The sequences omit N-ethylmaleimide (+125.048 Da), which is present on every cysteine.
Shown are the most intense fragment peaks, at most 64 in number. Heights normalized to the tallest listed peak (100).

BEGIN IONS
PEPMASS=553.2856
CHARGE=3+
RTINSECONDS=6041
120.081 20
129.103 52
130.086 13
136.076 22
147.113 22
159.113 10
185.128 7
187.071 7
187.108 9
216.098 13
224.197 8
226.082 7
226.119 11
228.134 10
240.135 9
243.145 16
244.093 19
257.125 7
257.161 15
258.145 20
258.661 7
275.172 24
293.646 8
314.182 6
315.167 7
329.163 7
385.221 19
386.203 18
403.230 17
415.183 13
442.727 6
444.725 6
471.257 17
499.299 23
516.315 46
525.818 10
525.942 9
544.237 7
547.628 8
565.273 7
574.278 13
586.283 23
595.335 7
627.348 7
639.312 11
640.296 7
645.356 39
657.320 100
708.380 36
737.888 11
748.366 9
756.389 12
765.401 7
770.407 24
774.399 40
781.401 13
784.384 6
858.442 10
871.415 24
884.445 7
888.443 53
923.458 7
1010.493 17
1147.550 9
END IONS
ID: NKDIDALNEELQQK (almost certain)
Elemental formula: C69H116N20O27
Theoretical neutral mass: 1656.8319 Da
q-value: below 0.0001
Protein: Kinesin heavy chain (Khc, P17210)
Protein positions: 529-542
Observed mass: 1656.835 Da
Peak annotations: 147.11 y1, 275.17 y2, 403.23 y3, 516.32 y4, 258.66 y4++, 645.36 y5, 774.40 y6, 888.44 y7, 444.73 y7++, 243.15 b2, 471.26 b4, 586.28 b5, 293.65 b5++, 657.32 b6, 329.16 b6++, 770.41 b7, 884.45 b8, 442.73 b8++, 129.10 y1-H2O, 130.09 y1-NH3, 257.16 y2-H2O, 258.15 y2-NH3, 385.22 y3-H2O, 386.20 y3-NH3, 627.35 y5-H2O, 756.39 y6-H2O, 871.42 y7-NH3, 226.12 b2-NH3, 639.31 b6-H2O, 640.30 b6-NH3, 185.13 internal AL, 187.07 internal DA, 216.10 internal NE-CO, 226.08 internal NE-H2O, 228.13 internal LN, 244.09 internal NE, 257.13 internal QQ, 415.18 internal DIDA

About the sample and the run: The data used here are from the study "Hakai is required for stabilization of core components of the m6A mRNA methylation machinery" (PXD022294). Sample origin: Drosophila melanogaster. The sample: strain: S2R+; material: cells; genotype: control knockdown (lacZ dsRNA). Proteins were digested with trypsin. Measured on Q Exactive Plus (HCD).